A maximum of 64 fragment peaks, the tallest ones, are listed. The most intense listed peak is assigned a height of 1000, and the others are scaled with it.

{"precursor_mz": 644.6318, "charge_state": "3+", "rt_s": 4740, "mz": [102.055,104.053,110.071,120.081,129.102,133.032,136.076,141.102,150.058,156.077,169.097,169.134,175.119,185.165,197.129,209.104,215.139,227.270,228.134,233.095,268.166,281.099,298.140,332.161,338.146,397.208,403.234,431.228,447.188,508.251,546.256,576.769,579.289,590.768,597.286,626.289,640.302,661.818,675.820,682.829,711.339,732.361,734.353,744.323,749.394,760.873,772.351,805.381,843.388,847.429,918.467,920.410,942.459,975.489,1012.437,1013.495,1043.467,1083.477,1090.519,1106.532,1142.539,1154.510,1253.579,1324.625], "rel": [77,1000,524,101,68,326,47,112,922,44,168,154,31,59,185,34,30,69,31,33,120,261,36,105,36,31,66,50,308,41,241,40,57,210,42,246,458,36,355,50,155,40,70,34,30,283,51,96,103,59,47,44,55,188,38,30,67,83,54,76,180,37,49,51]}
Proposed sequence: VPAYDPEAVAEHAIGMMM
Reliability: confident
Monoisotopic mass: 1930.8627 Da | Precursor mass error: +5.6 ppm | Matched intensity: 70% | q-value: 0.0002 | Peptide ends: one end was not made by the enzyme | Order taken from the database: V1-P2, P6-E7
Assignments: 150.058 (y1), 281.099 (y2), 197.129 (b2), 268.166 (b3), 431.228 (b4), 546.256 (b5), 772.351 (b7), 843.388 (b8), 942.459 (b9), 1013.495 (b10), 1142.539 (b11), 640.302 (b12(2+)), 675.820 (b13(2+)), 732.361 (b14(2+)), 760.873 (b15(2+)), 169.134 (a2), 403.234 (a4), 141.102 (PA-CO internal), 169.097 (PA internal), 209.104 (HA internal), 298.140 (PEA internal), 332.161 (PAY internal), 338.146 (AEH internal), 397.208 (PEAV internal), 447.188 (PAYD internal), 597.286 (PEAVAE internal), 102.055 (E immonium), 104.053 (M immonium), 110.071 (H immonium), 136.076 (Y immonium)

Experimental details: Protease for the digest: trypsin. Fragmentation was carried out by HCD.